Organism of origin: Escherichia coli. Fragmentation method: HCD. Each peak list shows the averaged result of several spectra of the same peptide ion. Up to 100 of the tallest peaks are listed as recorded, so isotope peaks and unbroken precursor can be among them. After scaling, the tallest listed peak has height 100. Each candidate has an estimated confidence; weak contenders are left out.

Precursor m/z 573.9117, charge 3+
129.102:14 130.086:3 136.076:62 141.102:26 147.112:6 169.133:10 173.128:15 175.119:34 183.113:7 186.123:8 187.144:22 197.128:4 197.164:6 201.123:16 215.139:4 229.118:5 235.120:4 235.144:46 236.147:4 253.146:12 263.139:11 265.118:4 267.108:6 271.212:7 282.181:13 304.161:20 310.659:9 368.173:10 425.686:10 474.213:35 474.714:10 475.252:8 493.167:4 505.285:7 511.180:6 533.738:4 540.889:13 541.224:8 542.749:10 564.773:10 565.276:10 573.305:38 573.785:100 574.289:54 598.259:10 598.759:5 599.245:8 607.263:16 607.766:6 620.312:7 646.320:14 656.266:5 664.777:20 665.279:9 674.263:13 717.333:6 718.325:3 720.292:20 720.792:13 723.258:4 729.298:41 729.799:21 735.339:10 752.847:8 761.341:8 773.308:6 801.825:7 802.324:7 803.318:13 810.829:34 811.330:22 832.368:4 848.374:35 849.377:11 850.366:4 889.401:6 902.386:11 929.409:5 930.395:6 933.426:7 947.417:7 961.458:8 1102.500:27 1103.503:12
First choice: VYEDEHPN(deam)DDSSRR
Chance of being right: 99%
Modified residues: deamidation on N8
Molecular formula: C69H102N22O30
Theoretical neutral mass: 1718.7132 Da
Species: Escherichia coli
Peak identities: Y immonium 136.076, y1 175.119, HP internal 235.120, a2 235.144, a2+i 236.147, y4²⁺ 253.146, b2 263.139, EH internal 267.108, y5²⁺ 310.659, y6²⁺ 368.173, y7²⁺ 425.686, y8²⁺ 474.213, y8²⁺+i 474.714, y4 505.285, EDEH internal 511.180, y9-H2O²⁺ 533.738, y13³⁺ 540.889, y13³⁺+i 541.224, y10-H2O²⁺ 598.259, y10-H2O²⁺+i 598.759, y10²⁺ 607.263, y10²⁺+i 607.766, y5 620.312, y11-NH3²⁺ 656.266, y11²⁺ 664.777, y11²⁺+i 665.279, y6-H2O 717.333, y6-H2O+i 718.325, y12-H2O²⁺ 720.292, y12-H2O²⁺+i 720.792, y12²⁺ 729.298, y12²⁺+i 729.799, y6 735.339, b6 773.308, y13-H2O²⁺ 801.825, y13-H2O²⁺+i 802.324, y13²⁺ 810.829, y13²⁺+i 811.330, y7 850.366, y8-H2O 929.409, y8-NH3 930.395, y8 947.417